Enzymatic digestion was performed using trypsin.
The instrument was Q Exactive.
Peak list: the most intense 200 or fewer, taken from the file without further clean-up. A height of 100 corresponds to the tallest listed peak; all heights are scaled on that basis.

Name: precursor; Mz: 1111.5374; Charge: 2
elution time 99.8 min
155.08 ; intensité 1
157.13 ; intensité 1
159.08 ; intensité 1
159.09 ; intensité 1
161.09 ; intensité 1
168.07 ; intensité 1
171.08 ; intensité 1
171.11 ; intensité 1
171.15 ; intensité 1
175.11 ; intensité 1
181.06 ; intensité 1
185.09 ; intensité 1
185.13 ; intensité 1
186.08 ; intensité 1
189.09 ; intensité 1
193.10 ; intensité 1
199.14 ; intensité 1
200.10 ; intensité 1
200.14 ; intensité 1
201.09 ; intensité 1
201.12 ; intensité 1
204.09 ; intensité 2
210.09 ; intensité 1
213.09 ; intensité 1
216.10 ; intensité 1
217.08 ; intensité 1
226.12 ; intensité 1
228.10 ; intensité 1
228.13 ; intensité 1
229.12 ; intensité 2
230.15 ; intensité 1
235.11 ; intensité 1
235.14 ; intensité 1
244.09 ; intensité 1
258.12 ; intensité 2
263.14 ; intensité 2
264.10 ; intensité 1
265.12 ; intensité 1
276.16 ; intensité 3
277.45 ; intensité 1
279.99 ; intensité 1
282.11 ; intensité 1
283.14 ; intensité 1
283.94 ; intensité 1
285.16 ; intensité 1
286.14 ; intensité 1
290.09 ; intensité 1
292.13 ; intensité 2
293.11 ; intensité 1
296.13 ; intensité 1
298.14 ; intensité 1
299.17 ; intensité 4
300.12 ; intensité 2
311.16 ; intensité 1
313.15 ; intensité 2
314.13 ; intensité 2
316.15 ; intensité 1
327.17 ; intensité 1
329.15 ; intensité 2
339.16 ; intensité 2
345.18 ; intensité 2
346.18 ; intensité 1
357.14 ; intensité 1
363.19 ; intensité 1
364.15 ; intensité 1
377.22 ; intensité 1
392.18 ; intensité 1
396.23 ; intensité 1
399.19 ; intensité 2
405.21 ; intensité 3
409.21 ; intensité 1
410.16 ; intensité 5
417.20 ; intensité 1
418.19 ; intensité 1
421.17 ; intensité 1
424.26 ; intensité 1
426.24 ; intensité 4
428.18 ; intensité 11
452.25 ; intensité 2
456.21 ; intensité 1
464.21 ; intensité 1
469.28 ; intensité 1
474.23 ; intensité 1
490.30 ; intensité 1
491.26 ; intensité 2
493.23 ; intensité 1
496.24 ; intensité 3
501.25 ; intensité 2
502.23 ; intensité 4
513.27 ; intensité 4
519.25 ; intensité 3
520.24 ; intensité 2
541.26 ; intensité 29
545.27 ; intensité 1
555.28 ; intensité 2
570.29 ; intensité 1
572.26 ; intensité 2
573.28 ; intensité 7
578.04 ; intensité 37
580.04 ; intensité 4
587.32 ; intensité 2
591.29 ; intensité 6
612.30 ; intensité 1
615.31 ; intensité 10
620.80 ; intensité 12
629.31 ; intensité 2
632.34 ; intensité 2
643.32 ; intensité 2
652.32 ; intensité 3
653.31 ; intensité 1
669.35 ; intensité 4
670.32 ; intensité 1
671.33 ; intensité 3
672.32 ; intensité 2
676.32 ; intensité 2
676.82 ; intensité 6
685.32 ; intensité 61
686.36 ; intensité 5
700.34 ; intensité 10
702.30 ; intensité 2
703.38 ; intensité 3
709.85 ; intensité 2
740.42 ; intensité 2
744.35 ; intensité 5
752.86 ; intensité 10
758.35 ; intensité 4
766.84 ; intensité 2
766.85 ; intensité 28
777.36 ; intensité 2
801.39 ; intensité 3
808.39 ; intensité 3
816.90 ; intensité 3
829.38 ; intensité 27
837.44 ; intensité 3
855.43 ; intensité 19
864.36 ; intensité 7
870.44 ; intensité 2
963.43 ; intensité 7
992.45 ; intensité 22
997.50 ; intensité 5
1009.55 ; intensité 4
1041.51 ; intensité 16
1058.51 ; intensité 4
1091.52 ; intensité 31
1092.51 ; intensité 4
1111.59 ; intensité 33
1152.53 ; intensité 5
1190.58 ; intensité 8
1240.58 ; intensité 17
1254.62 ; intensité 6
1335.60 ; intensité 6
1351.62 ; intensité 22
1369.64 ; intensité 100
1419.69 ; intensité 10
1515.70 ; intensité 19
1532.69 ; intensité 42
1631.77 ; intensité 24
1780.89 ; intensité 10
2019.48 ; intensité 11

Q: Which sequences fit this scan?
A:
* DPTNIKWGEAGAEYVVESTGV	0.99

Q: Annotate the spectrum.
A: int(TG) at 159.08, immonium W at 159.09, int(ST-28) at 161.09, int(ST-18) at 171.08, int(VV-28) at 171.15, y2 at 175.11, a2 at 185.09, int(ST) at 189.09, int(VV) at 199.14, int(AGA) at 200.10, int(NI-28) at 200.14, int(EA) at 201.09, int(VE-28) at 201.12, b2 at 213.09, int(TN) at 216.10, int(ES) at 217.08, int(NI) at 228.13, int(VE) at 229.12, int(YV-28) at 235.14, int(YV) at 263.14, int(EY-28) at 265.12, y3 at 276.16, a3 at 286.14, int(EY) at 293.11, b3-18 at 296.13, int(VES-18) at 298.14, int(PTN) at 313.15, b3 at 314.13, int(VES) at 316.15, int(EAGA) at 329.15, y4-18 at 345.18, y4-18 isotope at 346.18, y4 at 363.19, int(AEY) at 364.15, int(EYV) at 392.18, b4-18 at 410.16, int(GAEY) at 421.17, int(PTNI) at 426.24, b4 at 428.18, y5-18 at 474.23, int(KWGE) at 501.25, b5 at 541.26, y6 at 591.29, b12-17^2 at 612.30, b12^2 at 620.80, b6-17 at 652.32, b6 at 669.35, b13-18^2 at 676.32, b13-17^2 at 676.82, b13^2 at 685.32, b14-17^2 at 758.35, b14^2 at 766.85, b7 at 855.43, b9 at 1041.51, b11-17 at 1152.53, b12 at 1240.58, b13-18 at 1351.62, b13 at 1369.64, b14 at 1532.69, b15 at 1631.77

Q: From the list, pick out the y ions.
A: y2, y3, y4 and y6.

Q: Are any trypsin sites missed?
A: Yes, 1: after K6.